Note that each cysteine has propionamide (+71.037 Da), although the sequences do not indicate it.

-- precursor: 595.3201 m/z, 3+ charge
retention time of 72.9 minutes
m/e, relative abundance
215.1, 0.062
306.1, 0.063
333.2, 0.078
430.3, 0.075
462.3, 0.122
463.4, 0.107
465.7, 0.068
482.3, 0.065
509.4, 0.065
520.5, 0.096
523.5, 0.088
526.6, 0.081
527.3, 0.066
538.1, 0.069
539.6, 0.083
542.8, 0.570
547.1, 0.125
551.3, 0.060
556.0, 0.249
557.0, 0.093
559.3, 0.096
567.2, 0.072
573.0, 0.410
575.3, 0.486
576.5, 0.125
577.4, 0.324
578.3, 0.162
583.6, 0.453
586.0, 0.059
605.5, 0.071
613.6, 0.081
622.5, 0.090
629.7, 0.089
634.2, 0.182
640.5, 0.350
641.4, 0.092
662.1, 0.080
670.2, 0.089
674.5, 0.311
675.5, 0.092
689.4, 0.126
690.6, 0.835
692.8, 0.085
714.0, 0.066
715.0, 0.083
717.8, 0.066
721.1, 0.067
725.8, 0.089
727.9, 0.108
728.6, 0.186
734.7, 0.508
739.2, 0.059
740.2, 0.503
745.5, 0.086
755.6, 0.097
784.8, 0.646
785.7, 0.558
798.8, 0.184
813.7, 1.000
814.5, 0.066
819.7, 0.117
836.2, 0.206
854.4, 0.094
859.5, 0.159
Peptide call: STQPILDVANAVIEGEK
Confidence: 0.99
PTMs: none
Chemical formula: C77H130N20O28
Precursor mass error: +1.2 ppm
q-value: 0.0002
Observed mass: 1782.938 Da
Order not shown by the fragments: S1-T2, P4-I5, D7-V8, G15-E16
Explained peaks:
333.2	y3
430.3	y8(2+)
462.3	y4
465.7	y9(2+)
509.4	b5-H2O
520.5	b10(2+)
527.3	b5
556.0	b11(2+)
573.0	y11(2+)
575.3	y5
605.5	b12(2+)
622.5	b6-H2O
629.7	y12(2+)
640.5	b6
641.4	b6+i
662.1	b13(2+)
674.5	y6
675.5	y6+i
734.7	y14(2+)
745.5	y7
798.8	y15(2+)
819.7	b16(2+)
859.5	y8

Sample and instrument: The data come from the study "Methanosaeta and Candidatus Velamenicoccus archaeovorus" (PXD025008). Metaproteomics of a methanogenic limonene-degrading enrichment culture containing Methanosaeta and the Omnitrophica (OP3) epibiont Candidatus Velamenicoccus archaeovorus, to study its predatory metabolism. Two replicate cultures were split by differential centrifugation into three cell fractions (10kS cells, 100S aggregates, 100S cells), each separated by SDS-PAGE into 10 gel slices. Sample conditions: run type: fraction series; organism: Methanosaeta and Candidatus Velamenicoccus archaeovorus (enrichment culture); material: cells; medium: methanogenic medium with limonene as carbon source; extract: 10 000 S pellet (10kS cells); fraction: gel slice 04. Protease used: trypsin. Acquisition: CID on LTQ Orbitrap Velos. Fragment tolerance: 0.5 m/z.